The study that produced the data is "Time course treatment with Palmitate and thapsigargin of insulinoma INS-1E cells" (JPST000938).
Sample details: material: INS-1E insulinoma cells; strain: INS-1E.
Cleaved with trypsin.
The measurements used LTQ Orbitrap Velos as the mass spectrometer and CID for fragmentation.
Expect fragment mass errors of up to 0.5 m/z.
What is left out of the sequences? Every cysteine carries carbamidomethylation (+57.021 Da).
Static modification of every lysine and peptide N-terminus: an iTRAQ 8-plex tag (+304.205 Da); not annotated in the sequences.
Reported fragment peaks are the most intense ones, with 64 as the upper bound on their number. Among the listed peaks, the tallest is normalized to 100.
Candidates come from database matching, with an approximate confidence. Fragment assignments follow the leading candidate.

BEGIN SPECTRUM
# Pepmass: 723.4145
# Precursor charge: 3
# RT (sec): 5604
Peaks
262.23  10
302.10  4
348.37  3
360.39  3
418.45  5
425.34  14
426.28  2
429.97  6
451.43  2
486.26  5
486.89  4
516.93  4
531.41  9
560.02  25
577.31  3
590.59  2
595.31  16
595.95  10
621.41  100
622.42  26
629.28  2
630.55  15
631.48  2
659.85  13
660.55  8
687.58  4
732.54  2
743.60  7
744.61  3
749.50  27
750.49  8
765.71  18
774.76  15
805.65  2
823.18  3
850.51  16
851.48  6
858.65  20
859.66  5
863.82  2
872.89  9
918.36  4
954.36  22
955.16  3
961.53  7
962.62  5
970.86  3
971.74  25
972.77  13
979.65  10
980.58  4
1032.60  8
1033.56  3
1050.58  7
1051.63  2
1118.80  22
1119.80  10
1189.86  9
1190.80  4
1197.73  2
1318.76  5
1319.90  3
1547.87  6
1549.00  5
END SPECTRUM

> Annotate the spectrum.
262.23: y2 +SR, 425.34: y3 +Y, 621.41: y5 +PV, 749.50: y6 +Q, 850.51: y7 +T, 979.65: y8 +E, 1050.58: y9 +A, 1197.73: y10 +F, 418.45: b1 +L, 531.41: b2 +L, 630.55: b3 +V, 743.60: b4 +L, 858.65: b5 +D, 971.74: b6 +L, 1118.80: b7 +F, 560.02: b7(2+), 1189.86: b8 +A, 595.31: b8(2+), 1318.76: b9 +E, 659.85: b9(2+), 1547.87: b11 +TQ, 774.76: b11(2+), 823.18: b12(2+) +P, 872.89: b13(2+) +V, 954.36: b14(2+) +Y, 732.54: y6-NH3, 961.53: y8-H2O, 1032.60: y9-H2O, 516.93: y9-H2O(2+), 765.71: b11-H2O(2+), 426.28: y3 13C, 622.42: y5 13C, 631.48: b3 13C, 744.61: b4 13C, 750.49: y6 13C, 851.48: y7 13C, 859.66: b5 13C, 962.62: y8-H2O 13C, 972.77: b6 13C, 980.58: y8 13C, 1051.63: y9 13C, 1119.80: b7 13C, 1190.80: b8 13C, 1319.90: b9 13C, 1549.00: b11 13C

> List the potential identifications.
LLVLDLFAETQPVYSR 0.99

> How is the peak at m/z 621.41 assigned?
m/z 621.41 is identified as y5, representing the last 5 residues (PVYSR), charge 1+.